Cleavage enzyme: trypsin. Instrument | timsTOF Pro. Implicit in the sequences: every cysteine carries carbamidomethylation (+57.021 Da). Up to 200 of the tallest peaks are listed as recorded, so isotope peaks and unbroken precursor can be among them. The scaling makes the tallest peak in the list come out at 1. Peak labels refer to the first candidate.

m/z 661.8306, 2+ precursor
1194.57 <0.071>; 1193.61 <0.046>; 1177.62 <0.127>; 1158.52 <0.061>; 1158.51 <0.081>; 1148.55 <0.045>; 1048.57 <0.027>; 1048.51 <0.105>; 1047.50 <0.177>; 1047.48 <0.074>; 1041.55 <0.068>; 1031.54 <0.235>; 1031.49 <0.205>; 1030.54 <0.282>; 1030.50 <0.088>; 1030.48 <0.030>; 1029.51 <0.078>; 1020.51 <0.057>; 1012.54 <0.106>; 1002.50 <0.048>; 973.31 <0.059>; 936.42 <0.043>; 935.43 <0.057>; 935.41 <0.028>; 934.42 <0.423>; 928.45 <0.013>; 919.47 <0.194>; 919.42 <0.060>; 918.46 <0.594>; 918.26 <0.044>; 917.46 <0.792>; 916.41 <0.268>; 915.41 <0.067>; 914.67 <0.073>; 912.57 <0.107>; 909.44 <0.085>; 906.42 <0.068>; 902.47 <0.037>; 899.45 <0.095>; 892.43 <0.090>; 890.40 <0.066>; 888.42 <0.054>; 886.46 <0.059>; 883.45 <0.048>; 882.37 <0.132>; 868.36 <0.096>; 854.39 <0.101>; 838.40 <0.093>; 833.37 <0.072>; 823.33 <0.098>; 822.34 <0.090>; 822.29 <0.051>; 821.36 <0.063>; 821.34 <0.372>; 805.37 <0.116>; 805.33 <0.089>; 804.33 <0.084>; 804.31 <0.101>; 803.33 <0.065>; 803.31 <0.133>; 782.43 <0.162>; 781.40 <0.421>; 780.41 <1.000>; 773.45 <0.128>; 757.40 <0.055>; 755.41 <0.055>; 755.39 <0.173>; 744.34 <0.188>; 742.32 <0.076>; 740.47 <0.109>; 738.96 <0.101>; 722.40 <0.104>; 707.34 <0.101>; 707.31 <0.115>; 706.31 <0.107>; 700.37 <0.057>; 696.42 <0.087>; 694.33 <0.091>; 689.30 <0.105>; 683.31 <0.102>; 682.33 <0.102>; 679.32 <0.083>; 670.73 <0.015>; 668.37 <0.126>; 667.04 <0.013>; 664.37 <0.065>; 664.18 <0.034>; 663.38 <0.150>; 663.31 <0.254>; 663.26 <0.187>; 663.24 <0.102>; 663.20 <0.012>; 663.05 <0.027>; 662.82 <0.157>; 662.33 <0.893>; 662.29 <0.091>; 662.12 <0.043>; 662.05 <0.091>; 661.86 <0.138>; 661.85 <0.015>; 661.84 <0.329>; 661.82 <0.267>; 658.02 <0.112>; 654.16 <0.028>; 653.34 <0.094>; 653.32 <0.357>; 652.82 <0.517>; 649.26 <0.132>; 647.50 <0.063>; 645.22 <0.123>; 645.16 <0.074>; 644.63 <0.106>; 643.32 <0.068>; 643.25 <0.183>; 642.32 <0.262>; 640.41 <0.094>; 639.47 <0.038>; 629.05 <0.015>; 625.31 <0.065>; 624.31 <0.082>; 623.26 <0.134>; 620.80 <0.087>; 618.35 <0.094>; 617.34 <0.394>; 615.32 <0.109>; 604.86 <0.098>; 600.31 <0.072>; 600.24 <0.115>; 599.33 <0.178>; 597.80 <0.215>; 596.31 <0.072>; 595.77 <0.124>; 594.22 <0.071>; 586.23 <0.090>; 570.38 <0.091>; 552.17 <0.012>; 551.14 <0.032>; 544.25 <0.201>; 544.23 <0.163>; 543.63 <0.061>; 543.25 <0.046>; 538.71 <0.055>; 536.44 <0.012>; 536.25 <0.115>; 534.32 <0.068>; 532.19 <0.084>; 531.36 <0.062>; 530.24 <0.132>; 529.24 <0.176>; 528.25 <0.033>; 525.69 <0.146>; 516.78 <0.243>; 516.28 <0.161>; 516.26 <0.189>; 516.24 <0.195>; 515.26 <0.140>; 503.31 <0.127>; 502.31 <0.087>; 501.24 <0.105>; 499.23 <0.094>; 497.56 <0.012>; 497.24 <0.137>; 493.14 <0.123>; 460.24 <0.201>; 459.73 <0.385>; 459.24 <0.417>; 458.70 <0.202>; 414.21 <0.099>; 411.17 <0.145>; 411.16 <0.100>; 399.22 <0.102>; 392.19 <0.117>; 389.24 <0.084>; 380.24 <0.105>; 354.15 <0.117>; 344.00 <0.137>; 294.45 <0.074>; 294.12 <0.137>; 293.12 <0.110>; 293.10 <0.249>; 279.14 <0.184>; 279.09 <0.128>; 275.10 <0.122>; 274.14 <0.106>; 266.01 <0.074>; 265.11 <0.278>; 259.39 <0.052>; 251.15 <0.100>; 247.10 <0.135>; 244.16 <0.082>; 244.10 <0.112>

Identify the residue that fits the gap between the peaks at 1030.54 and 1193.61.
The difference is 163.07, which corresponds to tyrosine (Y), residue mass 163.06.

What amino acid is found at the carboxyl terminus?
Lysine, K.

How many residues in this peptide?
It contains 10 residues.

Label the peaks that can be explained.
389.24 -> y3 +LEK; 617.34 -> y5 +DL; 780.41 -> y6 +Y; 917.46 -> y7 +H; 459.24 -> y7^2; 1030.54 -> y8 +I; 1193.61 -> y9 +Y; 543.25 -> b4; 706.31 -> b5 +Y; 821.34 -> b6 +D; 411.17 -> b6^2; 934.42 -> b7 +L; 1047.50 -> b8 +L; 599.33 -> y5-18; 600.31 -> y5-17; 899.45 -> y7-18; 1012.54 -> y8-18; 275.10 -> b2-18; 803.33 -> b6-18; 916.41 -> b7-18; 515.26 -> b8-18^2; 1158.52 -> b9-18; 265.11 -> a2; 652.82 -> parent-18^2; 653.32 -> parent-17^2; 414.21 -> YIH internal; 529.24 -> IHYD internal; 459.73 -> y7^2 isotope; 460.24 -> y7^2 2nd isotope; 618.35 -> y5 isotope; 822.34 -> b6 isotope; 935.43 -> b7 isotope; 1031.54 -> y8 isotope; 1048.51 -> b8 isotope

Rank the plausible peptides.
EYIHYDLLEK (99%)